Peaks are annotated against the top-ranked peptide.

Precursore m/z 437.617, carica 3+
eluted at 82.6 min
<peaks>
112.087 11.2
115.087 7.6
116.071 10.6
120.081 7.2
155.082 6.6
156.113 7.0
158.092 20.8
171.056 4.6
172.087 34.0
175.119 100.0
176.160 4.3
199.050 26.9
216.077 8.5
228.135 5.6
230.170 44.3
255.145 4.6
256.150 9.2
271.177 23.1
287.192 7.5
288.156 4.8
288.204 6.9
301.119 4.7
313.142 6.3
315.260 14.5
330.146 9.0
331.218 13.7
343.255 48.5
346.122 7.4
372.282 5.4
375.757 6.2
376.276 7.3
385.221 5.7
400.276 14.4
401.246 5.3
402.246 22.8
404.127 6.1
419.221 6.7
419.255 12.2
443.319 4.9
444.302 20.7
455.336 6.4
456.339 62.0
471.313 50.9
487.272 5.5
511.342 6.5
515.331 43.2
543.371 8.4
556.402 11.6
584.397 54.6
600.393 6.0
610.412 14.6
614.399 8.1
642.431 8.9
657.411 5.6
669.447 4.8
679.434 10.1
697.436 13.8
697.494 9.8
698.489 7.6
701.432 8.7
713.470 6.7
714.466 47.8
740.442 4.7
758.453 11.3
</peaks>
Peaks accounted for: 112.087 (R-NH3 immonium), 155.082 (int. PG), 158.092 (y1-NH3), 175.119 (y1), 228.135 (int. LN), 230.170 (whole tag), 271.177 (y2-NH3), 288.204 (y2), 315.260 (a1), 343.255 (b1), 385.221 (y3-NH3), 402.246 (y3), 419.255 (y8-H2O++), 456.339 (b2), 515.331 (y4), 610.412 (b4), 614.399 (y5), 679.434 (b5-H2O), 701.432 (y6), 740.442 (y7-H2O), 758.453 (y7)
Candidate sequences:
1. [+229.1629]-LLPGSVLNLR, probability 99%
Calculated mass: 1309.8285 Da
Matched intensity: 49%
Cleavages seen: 9 of 9
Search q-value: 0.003
Organism: Synechococcus elongatus
Measured neutral mass: 1309.829 Da
Order not shown by the fragments: none

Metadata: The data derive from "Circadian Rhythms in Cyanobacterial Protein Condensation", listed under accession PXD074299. Sample organism: Synechococcus elongatus PCC 7942 = FACHB-805. Recorded for this sample: strain: PCC 7942; time: dusk; extract: soluble supernatant fraction. Peptides were produced with trypsin as the protease. The peptide ions were fragmented by HCD; the mass spectrometer was Orbitrap Fusion Lumos.